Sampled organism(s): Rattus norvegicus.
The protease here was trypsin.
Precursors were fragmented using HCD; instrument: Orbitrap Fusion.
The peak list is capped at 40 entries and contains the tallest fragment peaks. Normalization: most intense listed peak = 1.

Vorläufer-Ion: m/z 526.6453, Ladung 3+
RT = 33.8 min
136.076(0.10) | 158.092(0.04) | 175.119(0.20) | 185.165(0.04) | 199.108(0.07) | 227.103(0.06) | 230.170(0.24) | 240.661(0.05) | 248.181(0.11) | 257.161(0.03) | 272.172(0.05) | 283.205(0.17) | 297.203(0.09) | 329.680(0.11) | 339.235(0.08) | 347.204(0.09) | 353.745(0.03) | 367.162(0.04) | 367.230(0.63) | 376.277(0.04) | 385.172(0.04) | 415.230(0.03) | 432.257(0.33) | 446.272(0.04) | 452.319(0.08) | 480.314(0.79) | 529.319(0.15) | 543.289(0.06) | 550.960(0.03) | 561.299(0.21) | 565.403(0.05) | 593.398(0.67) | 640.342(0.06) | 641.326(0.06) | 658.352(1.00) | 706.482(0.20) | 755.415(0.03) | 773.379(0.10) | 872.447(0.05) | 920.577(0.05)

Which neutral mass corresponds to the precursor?
Applying (m/z − 1.00728) × 3 yields 1576.914 Da.

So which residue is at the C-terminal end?
Arginine, R.

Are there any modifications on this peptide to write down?
Yes, it has a TMT 6/10/11-plex tag on the N-terminus.

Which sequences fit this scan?
[TMT6plex]-HLLLVDPEGTVR
Certainty: 99%

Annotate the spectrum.
- 175.12: y1
- 432.26: y4
- 561.30: y5
- 658.35: y6
- 329.68: y6++
- 773.38: y7
- 872.45: y8
- 367.23: b1
- 480.31: b2
- 240.66: b2++
- 593.40: b3
- 297.20: b3++
- 706.48: b4
- 353.75: b4++
- 920.58: b6
- 158.09: y1-NH3
- 257.16: y2-NH3
- 415.23: y4-NH3
- 543.29: y5-H2O
- 640.34: y6-H2O
- 641.33: y6-NH3
- 339.24: a1
- 452.32: a2
- 565.40: a3
- 199.11: int(PE-CO)
- 227.10: int(PE)
- 385.17: int(PEGT)
- 230.17: intact tag